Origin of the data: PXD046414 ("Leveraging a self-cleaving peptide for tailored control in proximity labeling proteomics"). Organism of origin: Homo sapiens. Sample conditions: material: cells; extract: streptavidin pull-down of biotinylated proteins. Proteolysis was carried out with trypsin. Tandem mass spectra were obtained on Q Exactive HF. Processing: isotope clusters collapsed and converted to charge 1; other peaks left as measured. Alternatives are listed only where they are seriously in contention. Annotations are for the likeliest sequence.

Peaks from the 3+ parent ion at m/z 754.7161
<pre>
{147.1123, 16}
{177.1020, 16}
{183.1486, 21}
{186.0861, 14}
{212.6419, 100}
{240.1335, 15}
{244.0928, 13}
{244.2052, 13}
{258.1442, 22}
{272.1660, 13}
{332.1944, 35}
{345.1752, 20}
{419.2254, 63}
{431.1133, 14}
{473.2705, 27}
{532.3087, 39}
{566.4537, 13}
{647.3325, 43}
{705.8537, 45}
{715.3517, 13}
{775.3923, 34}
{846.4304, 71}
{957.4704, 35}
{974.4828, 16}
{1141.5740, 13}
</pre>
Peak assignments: {"147.1123": "y1+ +K", "332.1944": "y3+ +GQ", "419.2254": "y4+ +S", "532.3087": "y5+ +I", "647.3325": "y6+ +D", "775.3923": "y7+ +Q", "846.4304": "y8+ +A", "974.4828": "y9+ +Q", "345.1752": "b3+ +KSE", "473.2705": "b4+ +K", "1141.5740": "b11+", "258.1442": "y2-NH3+", "957.4704": "y9-NH3+", "186.0861": "int. GQ", "244.0928": "int. EN"}
Candidate: KSEKPLENGTGFQAQDISGQK 0.99
Modifications: none
Calculated monoisotopic mass: 2261.1288 Da
Error: -1.0 ppm
Matched intensity: 64%
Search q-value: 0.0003
Protein match: E3 SUMO-protein ligase RanBP2 (RANBP2, P49792)
Location: 1911-1931
Taxon: Homo sapiens
Observed mass: 2261.126 Da
Stretches of unproven order: K1-E3, P5-G11, G19-Q20